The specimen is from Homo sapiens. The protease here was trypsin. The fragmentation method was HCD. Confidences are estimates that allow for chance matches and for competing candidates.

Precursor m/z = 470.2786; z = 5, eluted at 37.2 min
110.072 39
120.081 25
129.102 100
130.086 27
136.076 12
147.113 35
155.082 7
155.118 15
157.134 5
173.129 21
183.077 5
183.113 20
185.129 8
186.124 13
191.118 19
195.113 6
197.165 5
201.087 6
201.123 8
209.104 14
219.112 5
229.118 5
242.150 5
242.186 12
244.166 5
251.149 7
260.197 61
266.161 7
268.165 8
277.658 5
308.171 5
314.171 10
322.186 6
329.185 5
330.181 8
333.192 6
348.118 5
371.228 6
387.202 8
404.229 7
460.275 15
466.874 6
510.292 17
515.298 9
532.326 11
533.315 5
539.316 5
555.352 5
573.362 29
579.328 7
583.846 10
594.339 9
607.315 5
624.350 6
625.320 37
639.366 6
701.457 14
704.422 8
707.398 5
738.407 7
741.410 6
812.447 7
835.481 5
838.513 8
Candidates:
1. KAFGKTVAHLQTVQHKLAELK - 99%
Modifications: none
Calculated mass: 2346.3536 Da
Explained intensity: 77%
Backbone bonds with an ion: 11 of 20
Stretches of unproven order: K1-G4, T6-V7, A8-H9, L10-Q11, T12-Q14, A18-E19
Interpreted peaks:
110.072 39 imm(H)
120.081 25 imm(F)
129.102 100 y_1-H2O
130.086 27 y_1-NH3
136.076 12 ?
147.113 35 y_1
155.082 7 ?
155.118 15 ?
157.134 5 internal LA-CO
173.129 21 internal TV-CO
183.077 5 internal AE-H2O
183.113 20 b_2-NH3
185.129 8 internal LA
186.124 13 internal GK
191.118 19 internal AF-CO
195.113 6 ?
197.165 5 ?
201.087 6 internal AE
201.123 8 internal TV
209.104 14 internal AH
219.112 5 internal AF
229.118 5 ?
242.150 5 internal LQ
242.186 12 y_2-H2O
244.166 5 ?
251.149 7 internal HL
260.197 61 y_2
266.161 7 internal HK
268.165 8 ?
277.658 5 ?
308.171 5 internal VAH
314.171 10 internal LAE
322.186 6 internal AHL
329.185 5 internal QTV
330.181 8 b_3-NH3
333.192 6 internal FGK
348.118 5 ?
371.228 6 y_3-H2O
387.202 8 b_4-NH3
404.229 7 b_4
460.275 15 y_4
466.874 6 prec-NH3^5
510.292 17 ?
515.298 9 b_5-NH3
532.326 11 b_5
533.315 5 ?
539.316 5 y_14+++
555.352 5 y_5-H2O
573.362 29 y_5
579.328 7 ?
583.846 10 y_10++
594.339 9 ?
607.315 5 ?
624.350 6 ?
625.320 37 ?
639.366 6 y_11-NH3++
701.457 14 y_6
704.422 8 y_12++
707.398 5 ?
738.407 7 ?
741.410 6 ?
812.447 7 ?
835.481 5 ?
838.513 8 y_7